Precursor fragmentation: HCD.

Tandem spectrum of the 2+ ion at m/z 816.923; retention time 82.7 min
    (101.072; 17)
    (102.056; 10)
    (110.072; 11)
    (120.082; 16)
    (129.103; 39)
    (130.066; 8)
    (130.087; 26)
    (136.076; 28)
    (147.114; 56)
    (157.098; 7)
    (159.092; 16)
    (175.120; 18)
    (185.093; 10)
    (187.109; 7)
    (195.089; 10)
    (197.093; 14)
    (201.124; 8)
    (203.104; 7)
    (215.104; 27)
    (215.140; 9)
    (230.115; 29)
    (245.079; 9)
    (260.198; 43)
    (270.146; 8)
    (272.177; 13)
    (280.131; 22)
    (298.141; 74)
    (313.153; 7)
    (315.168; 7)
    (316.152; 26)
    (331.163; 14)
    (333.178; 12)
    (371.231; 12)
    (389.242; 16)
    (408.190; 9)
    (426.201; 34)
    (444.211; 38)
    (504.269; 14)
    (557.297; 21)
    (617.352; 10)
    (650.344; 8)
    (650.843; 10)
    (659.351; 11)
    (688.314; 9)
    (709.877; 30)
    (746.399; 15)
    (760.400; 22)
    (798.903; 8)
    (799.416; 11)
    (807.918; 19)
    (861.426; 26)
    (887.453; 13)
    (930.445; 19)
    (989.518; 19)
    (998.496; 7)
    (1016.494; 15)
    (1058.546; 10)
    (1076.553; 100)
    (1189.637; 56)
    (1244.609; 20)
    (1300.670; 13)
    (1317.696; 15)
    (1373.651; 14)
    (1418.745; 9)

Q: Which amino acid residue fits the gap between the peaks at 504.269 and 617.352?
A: Measured gap 113.083 versus residue mass 113.084: a match to leucine or isoleucine (L/I).

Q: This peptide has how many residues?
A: 14 residues in total.

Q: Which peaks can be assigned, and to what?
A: 1076.553 [y9+], 298.141 [b3-H2O+], 1189.637 [y10+], 147.114 [y1+], 260.198 [y2+], 129.103 [y1-H2O+], 444.211 [b4+], 426.201 [b4-H2O+], 709.877 [y12++], 230.115 [internal TQ], 215.104 [b2+], 130.087 [y1-NH3+], 316.152 [b3+], 861.426 [y7+], 760.400 [y13++], 557.297 [b5+], 1244.609 [b11+], 807.918 [parent-H2O++], 989.518 [y8+], 101.072 [Imm-Q], 389.242 [y3+], 746.399 [y6+], 1317.696 [y11+], 1016.494 [b9+], 197.093 [b2-H2O+], 504.269 [y4+], 1373.651 [b12+], 331.163 [internal TTQ], 1300.670 [y11-NH3+], 887.453 [b8+], 371.231 [y3-H2O+], 659.351 [y11++], 617.352 [y5+], 102.056 [Imm-E], 650.843 [y11-NH3++], 185.093 [internal TT-H2O], 1058.546 [y9-H2O+], 245.079 [internal DE], 1418.745 [y12+], 650.344 [y11-H2O++], 201.124 [internal IS], 203.104 [internal TT], 187.109 [a2+], 313.153 [internal TTQ-H2O]

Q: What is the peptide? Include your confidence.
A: (ac)-ATTQISKDELDELK
Confidence: 99%
Next best: -

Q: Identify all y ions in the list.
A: y1, y2, y3, y4, y5, y6, y7, y8, y9, y10, y11, y12 and y13.

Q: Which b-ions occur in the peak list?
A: b2, b3, b4, b5, b8, b9, b11 and b12.

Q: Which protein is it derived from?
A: Plastin-3 (PLS3, P13797), residues 5 to 18.

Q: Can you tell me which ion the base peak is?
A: What appears at m/z 1076.553 is y9+, namely the last 9 residues (SKDELDELK), charge 1+.